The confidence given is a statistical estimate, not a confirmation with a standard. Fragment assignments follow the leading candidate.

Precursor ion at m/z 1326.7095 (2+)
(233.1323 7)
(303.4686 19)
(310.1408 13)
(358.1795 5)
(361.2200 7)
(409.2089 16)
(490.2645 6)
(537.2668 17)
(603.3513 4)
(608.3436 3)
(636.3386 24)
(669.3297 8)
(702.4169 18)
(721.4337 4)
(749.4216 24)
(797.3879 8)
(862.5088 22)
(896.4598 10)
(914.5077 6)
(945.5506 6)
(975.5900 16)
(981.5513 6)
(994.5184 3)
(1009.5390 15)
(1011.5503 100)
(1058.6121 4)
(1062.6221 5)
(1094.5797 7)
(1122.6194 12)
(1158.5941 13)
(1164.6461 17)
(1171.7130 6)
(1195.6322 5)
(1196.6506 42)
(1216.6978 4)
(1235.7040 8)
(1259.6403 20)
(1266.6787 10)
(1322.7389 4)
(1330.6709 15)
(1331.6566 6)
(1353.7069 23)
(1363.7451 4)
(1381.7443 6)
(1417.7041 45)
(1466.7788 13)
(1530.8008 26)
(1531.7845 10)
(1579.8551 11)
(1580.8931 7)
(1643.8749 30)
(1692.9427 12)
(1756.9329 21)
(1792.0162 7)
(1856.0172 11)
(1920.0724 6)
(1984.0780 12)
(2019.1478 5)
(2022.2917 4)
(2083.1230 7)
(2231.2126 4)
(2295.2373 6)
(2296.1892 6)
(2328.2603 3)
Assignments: 233.1323 a2; 310.1408 internal-PPD; 358.1795 b3; 361.2200 y3; 409.2089 internal-PPDV; 490.2645 y4; 537.2668 internal-PPDVQ; 603.3513 y5; 636.3386 internal-PPDVQV; 669.3297 b6; 702.4169 y6; 797.3879 b7; 896.4598 b8; 914.5077 y8; 981.5513 a9; 994.5184 y9-17; 1009.5390 b9; 1011.5503 y9; 1122.6194 b10; 1158.5941 y10; 1164.6461 y22-64^2; 1171.7130 b11-64; 1195.6322 y11-64; 1196.6506 y22^2; 1235.7040 b11; 1259.6403 y11; 1266.6787 y12-64; 1322.7389 b12; 1330.6709 y12; 1353.7069 y13-64; 1417.7041 y13; 1530.8008 y14; 1643.8749 y15; 1756.9329 y16; 1792.0162 y17-64; 1856.0172 y17; 1984.0780 y18; 2019.1478 y19-64; 2083.1230 y19; 2295.2373 y21
Matches:
1. M[Oxidation]LPPDVQVILLSATM[Oxidation]PPDVLEVSR (very strong)
Mods: oxidation on M1 and oxidation on M15; Calculated monoisotopic mass: 2651.3914 Da; Precursor mass error: +4.9 ppm; Explained intensity: 75%; Measured neutral mass: 2651.404 Da; Stretches of unproven order: M1-L2, P4-D5, P17-D18, V22-R24

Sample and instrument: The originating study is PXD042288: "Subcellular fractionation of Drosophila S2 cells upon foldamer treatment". Sample from Drosophila melanogaster. Sample conditions: material: cultured cells; medium: Schneider's Drosophila medium; time: 48 h. Digestion of the proteins employed trypsin. Spectra were acquired by HCD fragmentation; the instrument was Q Exactive HF.